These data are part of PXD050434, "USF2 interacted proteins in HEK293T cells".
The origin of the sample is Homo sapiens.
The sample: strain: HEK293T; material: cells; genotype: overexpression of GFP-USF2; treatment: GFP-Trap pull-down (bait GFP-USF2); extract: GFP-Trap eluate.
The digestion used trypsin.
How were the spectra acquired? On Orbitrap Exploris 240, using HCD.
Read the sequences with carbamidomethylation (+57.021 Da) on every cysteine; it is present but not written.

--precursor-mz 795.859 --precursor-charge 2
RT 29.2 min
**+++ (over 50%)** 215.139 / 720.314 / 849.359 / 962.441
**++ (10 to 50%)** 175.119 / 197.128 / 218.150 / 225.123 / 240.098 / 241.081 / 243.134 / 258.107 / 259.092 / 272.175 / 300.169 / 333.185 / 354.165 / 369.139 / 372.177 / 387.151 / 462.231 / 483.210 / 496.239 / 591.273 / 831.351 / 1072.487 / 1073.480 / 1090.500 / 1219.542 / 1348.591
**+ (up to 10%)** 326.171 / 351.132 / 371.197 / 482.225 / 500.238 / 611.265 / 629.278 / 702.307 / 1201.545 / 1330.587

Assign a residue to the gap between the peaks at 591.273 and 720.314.
The step is 129.041; glutamate (E) has residue mass 129.043 and matches it.

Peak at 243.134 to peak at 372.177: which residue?
That is a gap of 129.043, so it matches glutamate (E) (residue mass 129.043).

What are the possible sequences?
#1 ELEEQLEEEESAR 99%

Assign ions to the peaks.
175.119 y1; 215.139 a2; 225.123 b2-H2O; 240.098 int EQ-H2O; 241.081 int EE-H2O; 243.134 b2; 258.107 int EQ; 259.092 int EE; 333.185 y3; 354.165 b3-H2O; 369.139 int EEQ-H2O; 372.177 b3; 387.151 int EEQ; 462.231 y4; 483.210 b4-H2O; 500.238 int LEEQ; 591.273 y5; 611.265 b5-H2O; 629.278 b5; 702.307 y6-H2O; 720.314 y6; 831.351 y7-H2O; 849.359 y7; 962.441 y8; 1072.487 y9-H2O; 1073.480 y9-NH3; 1090.500 y9; 1219.542 y10; 1330.587 y11-H2O; 1348.591 y11

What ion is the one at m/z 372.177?
The signal at m/z 372.177 corresponds to b3, namely the first 3 residues (ELE), charge 1+.

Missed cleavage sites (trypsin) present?
Missed sites: 0.

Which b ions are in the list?
b2, b3 and b5.